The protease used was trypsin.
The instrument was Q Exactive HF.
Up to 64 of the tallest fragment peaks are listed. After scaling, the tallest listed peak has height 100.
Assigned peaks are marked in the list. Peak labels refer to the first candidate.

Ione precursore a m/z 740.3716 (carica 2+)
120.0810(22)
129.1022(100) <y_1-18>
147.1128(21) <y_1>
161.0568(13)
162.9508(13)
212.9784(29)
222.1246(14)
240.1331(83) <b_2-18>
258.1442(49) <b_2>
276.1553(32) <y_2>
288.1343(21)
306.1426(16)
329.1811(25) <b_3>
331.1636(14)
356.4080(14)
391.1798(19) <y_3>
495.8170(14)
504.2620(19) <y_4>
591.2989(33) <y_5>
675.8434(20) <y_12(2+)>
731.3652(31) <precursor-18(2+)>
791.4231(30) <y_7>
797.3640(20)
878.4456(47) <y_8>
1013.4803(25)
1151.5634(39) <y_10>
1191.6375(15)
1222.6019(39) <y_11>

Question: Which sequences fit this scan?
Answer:
- EKASWSSLSIDEK (prob. 0.99)

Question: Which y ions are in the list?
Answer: y1, y2, y3, y4, y5, y7, y8, y10, y11 and y12.

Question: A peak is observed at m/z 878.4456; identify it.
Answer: The ion y_8 gives the peak at m/z 878.4456; it corresponds to the last 8 residues (SSLSIDEK), charge 1+.